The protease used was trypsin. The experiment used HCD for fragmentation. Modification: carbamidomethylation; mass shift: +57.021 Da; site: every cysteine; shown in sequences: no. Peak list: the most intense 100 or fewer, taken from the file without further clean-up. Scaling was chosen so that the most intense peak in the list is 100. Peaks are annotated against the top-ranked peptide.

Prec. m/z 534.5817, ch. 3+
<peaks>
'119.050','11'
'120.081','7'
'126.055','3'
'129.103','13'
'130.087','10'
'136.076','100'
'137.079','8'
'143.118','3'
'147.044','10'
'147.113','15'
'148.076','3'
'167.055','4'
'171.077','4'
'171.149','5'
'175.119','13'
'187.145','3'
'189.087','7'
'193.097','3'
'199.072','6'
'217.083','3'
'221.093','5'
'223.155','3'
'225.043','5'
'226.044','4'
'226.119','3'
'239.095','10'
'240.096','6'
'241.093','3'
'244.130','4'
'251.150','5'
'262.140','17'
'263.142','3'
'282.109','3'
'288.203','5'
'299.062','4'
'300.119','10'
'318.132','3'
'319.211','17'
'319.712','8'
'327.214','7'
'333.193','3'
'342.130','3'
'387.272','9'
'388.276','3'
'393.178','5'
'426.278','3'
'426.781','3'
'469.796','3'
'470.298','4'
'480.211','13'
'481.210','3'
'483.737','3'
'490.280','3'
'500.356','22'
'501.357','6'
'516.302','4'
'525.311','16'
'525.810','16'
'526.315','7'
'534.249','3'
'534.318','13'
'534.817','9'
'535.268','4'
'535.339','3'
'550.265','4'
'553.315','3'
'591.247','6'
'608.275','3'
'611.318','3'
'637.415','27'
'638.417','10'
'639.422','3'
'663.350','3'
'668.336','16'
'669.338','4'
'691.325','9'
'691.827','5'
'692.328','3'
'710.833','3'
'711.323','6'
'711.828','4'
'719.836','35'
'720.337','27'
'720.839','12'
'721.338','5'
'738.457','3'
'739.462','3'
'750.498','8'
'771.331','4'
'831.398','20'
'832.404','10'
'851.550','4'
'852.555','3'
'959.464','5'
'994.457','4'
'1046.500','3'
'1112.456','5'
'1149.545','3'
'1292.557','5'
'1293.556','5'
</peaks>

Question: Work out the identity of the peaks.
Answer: 147.113 [y1], 262.140 [y2], 393.178 [y3], 480.211 [y4], 608.275 [y5], 771.331 [y6], 1112.456 [y9], 691.325 [y11 2+], 719.836 [y12 2+], 221.093 [b2], 490.280 [b4], 831.398 [b7], 994.457 [b8], 129.103 [y1-H2O], 130.087 [y1-NH3], 244.130 [y2-H2O], 591.247 [y5-NH3], 710.833 [y12-H2O 2+], 711.323 [y12-NH3 2+], 193.097 [a2], 327.214 [int GLR], 342.130 [int PED], 136.076 [imm. Y], 137.079 [imm. Y M+1], 263.142 [y2 M+1], 481.210 [y4 M+1], 691.827 [y11 2+ M+1], 692.328 [y11 2+ M+2], 711.828 [y12-NH3 2+ M+1], 720.337 [y12 2+ M+1], 720.839 [y12 2+ M+2], 721.338 [y12 2+ M+3], 832.404 [b7 M+1]

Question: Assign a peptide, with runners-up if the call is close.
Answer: YGLRPEDYQSMDK
Confidence: confident, 99%

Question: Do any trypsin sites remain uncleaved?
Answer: No.

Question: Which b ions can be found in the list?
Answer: b2, b4, b7 and b8.

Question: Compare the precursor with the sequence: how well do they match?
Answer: m/z calculated: 534.5803. Resulting error: +2.6 ppm.